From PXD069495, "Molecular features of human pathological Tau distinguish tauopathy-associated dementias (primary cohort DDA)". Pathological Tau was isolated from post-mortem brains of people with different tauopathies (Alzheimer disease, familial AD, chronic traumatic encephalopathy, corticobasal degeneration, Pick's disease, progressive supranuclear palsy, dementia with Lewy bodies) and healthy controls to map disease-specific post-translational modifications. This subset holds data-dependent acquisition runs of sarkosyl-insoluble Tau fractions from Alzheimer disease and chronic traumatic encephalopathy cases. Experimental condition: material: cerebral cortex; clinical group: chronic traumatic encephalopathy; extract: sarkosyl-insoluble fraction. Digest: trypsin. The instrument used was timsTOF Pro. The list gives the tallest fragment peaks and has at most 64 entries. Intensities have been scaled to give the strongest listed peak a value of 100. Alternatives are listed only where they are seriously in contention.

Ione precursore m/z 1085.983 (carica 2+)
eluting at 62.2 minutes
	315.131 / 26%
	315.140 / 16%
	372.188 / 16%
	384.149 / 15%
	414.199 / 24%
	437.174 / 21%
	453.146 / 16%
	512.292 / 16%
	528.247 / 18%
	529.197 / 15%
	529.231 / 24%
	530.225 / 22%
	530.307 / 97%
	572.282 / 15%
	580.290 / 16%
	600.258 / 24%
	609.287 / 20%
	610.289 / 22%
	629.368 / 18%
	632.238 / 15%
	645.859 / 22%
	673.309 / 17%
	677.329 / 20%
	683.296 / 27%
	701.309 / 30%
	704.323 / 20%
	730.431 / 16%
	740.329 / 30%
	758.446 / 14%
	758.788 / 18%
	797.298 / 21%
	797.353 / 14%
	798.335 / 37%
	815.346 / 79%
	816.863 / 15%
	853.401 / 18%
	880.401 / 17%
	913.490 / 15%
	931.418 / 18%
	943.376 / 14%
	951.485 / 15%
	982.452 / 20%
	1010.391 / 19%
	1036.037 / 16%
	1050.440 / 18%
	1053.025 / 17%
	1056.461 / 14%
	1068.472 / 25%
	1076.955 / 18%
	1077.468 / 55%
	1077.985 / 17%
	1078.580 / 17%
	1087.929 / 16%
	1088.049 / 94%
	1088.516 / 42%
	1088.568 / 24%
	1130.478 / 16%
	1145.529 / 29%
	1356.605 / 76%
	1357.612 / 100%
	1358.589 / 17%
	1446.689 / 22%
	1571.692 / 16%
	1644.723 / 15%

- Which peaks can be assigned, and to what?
  y4 609.287 | y5 +M 740.329 | y6 +I 853.401 | y7 +E 982.452 | y8 +Y 1145.529 | y10 +PN 1356.605 | y12 +TN 1571.692 | b3 +AQD 315.131 | b4 +V 414.199 | b5 +D 529.231 | b6 +A 600.258 | b7 +T 701.309 | b8 +N 815.346 | b7-H2O 683.296 | b8-H2O 797.353 | b8-NH3 798.335 | precursor-NH3²⁺ 1077.468 | y10 isotope 1357.612

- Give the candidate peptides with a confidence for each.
  AQDVDATNPNYEIMC(+71.04)M(+15.99)IR
ID confidence: 90%
Alternatives: AQDVDATNPNYEIM(+15.99)C(+71.04)MIR (prob. 5%)
The fragments leave the site open.

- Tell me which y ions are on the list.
  y4, y5, y6, y7, y8, y10 and y12.

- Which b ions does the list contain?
  b3, b4, b5, b6, b7 and b8.

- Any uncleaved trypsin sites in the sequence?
  There are none.